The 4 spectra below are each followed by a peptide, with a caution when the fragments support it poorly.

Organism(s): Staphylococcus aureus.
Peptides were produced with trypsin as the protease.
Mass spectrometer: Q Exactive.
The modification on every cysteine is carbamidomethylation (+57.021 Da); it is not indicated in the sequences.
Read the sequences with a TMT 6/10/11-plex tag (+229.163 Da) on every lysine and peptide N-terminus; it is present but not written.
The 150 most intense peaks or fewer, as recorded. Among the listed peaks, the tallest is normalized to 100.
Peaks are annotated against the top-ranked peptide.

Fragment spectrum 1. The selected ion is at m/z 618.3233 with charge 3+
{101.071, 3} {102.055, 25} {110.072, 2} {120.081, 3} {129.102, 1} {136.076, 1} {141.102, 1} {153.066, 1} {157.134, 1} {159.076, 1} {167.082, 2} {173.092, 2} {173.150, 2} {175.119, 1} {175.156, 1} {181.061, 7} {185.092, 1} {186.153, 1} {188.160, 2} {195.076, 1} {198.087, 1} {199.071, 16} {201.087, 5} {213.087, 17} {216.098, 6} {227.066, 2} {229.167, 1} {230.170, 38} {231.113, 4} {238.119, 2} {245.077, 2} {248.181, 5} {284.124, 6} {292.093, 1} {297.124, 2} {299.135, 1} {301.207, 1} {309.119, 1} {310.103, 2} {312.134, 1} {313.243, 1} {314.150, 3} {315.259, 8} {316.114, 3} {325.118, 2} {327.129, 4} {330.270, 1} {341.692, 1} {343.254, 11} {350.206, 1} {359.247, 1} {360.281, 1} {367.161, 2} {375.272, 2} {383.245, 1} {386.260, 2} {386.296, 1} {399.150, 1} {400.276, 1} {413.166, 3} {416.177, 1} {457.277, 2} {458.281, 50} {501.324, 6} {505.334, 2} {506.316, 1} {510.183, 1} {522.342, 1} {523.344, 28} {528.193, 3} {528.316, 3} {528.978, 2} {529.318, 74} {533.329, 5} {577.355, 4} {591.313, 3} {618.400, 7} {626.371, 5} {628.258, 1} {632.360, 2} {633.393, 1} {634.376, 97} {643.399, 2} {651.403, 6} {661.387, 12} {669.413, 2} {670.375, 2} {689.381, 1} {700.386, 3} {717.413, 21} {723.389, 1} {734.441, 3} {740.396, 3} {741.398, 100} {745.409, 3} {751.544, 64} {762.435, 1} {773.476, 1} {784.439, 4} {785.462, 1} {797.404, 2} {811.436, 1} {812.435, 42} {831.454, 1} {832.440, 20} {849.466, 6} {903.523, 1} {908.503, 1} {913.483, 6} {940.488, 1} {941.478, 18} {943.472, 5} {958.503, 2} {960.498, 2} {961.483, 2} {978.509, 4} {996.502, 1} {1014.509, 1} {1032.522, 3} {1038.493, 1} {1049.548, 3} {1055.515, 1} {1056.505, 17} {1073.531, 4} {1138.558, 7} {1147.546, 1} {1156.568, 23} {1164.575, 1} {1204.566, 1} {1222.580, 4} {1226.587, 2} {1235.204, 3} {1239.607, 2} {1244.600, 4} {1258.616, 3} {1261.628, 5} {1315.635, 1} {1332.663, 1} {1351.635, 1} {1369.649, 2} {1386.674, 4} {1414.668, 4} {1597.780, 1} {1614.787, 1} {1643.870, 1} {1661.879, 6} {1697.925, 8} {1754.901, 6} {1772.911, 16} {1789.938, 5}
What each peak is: -
Candidate: none found

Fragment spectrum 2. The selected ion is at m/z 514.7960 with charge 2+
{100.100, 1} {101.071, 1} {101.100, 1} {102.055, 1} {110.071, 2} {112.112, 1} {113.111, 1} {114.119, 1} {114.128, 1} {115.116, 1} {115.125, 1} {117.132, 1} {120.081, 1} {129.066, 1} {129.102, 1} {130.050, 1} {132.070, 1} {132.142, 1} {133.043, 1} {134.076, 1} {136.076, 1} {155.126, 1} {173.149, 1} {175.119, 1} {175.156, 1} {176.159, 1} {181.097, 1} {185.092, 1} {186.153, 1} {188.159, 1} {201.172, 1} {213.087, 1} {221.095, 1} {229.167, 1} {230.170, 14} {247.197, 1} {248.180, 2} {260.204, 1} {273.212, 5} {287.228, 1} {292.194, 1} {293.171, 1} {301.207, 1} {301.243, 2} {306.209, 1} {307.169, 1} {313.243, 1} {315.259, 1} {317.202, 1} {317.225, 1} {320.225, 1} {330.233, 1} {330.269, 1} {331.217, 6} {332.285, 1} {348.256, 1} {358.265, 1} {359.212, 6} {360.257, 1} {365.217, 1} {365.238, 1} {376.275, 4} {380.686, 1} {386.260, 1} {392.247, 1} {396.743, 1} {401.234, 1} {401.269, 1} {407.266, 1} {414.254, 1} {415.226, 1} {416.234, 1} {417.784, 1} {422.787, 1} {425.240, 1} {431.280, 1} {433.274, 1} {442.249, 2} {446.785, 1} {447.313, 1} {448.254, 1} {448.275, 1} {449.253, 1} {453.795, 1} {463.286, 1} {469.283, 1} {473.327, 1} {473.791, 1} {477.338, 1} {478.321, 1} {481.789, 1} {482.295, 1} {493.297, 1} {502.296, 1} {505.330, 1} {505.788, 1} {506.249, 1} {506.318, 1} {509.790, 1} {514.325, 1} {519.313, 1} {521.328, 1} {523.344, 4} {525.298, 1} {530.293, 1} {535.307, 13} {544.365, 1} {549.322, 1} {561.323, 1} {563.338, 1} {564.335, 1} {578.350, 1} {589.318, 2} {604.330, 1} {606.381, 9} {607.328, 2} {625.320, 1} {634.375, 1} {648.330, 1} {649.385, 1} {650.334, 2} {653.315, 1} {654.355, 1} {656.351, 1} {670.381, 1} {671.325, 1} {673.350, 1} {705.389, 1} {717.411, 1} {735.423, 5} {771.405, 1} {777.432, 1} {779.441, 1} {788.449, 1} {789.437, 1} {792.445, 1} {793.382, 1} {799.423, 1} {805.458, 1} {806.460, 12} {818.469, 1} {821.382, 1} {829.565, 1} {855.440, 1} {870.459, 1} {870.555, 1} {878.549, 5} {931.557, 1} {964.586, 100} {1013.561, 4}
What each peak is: -
Candidate: no confident match

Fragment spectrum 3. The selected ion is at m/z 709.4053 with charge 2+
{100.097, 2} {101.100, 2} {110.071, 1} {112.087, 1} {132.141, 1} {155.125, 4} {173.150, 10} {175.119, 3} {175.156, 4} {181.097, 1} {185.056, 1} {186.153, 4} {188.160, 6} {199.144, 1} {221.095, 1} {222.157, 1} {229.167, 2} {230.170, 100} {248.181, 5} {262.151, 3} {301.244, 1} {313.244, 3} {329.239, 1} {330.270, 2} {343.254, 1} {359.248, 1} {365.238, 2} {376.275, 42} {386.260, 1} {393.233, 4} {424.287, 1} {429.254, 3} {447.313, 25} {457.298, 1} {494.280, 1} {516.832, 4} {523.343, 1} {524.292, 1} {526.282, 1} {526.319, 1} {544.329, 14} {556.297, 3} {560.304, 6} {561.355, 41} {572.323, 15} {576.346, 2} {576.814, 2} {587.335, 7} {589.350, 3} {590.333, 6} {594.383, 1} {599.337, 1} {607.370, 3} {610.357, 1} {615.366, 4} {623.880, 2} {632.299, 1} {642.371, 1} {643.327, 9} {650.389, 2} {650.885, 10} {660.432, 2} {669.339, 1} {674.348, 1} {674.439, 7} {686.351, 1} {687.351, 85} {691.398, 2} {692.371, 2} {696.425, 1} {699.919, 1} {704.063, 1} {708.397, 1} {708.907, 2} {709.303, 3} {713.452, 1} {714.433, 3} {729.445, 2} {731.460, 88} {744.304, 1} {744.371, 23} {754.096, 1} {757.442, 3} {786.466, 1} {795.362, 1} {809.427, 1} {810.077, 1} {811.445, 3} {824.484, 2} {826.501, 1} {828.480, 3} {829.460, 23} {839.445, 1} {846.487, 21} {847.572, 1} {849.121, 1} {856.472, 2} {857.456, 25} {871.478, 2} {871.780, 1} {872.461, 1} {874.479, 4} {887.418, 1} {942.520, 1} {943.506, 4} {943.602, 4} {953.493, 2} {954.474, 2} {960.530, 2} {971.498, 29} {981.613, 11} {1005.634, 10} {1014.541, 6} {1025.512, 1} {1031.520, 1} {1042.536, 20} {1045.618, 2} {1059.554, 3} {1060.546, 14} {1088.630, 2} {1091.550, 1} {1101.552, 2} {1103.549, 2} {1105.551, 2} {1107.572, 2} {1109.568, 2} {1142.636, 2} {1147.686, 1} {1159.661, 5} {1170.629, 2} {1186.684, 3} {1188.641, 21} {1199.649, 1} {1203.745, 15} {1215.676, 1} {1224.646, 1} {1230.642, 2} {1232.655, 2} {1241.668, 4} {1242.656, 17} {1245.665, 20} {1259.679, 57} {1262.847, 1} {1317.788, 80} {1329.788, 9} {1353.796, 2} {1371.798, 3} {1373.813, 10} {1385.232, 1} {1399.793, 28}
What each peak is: -
Candidate: no peptide assigned

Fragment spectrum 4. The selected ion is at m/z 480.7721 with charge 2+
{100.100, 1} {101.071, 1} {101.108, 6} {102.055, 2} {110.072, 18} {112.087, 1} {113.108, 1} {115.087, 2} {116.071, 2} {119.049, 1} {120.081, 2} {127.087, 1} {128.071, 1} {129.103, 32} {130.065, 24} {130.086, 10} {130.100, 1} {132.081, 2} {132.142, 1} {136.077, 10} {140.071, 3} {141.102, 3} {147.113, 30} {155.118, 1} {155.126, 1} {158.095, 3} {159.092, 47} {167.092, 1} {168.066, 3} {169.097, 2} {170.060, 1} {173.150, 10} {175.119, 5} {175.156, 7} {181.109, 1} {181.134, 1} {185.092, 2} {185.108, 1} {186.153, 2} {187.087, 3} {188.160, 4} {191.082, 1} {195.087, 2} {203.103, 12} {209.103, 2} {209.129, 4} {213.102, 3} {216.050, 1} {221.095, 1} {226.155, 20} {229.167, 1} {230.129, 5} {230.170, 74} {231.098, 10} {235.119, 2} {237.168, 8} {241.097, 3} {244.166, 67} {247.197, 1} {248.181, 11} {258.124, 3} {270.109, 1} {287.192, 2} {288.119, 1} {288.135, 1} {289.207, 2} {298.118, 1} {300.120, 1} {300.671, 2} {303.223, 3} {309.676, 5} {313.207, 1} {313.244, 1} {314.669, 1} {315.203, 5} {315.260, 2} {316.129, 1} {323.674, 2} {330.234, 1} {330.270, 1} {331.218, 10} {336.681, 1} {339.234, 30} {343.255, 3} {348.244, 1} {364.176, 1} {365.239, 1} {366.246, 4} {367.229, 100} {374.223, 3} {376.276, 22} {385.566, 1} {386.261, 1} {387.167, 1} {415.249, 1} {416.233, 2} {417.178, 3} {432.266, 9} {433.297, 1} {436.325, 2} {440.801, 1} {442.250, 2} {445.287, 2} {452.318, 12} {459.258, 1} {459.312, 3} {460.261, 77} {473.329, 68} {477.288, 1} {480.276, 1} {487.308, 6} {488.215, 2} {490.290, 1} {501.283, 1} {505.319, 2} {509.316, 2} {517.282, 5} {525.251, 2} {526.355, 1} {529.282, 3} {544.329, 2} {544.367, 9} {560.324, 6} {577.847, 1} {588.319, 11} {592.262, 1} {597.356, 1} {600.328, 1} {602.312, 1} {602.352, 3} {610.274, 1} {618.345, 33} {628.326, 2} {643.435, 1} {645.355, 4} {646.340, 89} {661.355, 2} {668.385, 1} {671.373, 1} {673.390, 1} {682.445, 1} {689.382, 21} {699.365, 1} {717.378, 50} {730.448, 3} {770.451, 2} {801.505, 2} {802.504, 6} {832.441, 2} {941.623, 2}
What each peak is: -
Candidate: unassigned